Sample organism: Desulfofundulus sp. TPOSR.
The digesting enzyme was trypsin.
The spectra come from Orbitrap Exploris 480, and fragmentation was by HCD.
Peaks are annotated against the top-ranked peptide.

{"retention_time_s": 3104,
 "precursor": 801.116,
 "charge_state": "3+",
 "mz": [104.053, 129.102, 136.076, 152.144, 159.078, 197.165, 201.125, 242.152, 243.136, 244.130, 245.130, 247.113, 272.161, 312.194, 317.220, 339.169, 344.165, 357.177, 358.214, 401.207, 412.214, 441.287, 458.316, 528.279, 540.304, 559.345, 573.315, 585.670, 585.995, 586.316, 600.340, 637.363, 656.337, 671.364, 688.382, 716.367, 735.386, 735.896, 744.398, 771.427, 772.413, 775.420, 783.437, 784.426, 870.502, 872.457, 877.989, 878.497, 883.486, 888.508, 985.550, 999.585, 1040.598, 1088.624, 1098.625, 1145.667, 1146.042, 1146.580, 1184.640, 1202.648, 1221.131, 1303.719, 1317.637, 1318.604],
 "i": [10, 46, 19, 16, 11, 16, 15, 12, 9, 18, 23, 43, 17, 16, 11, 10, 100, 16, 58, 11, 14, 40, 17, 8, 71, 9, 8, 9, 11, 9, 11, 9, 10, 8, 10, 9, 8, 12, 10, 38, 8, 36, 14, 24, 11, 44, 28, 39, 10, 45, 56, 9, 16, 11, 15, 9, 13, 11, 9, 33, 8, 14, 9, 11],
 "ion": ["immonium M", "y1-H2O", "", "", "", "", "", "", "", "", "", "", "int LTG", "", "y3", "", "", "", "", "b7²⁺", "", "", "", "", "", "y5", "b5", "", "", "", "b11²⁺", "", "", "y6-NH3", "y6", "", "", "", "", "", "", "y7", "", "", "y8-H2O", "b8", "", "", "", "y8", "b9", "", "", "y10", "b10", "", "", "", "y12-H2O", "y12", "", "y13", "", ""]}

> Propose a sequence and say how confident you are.
KAMLEDIAILTGGTVISEELGLK
Confidence: almost certain, 99%
Runners-up: none found

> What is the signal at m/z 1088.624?
m/z 1088.624: y10, the last 10 residues (TVISEELGLK), charge 1+.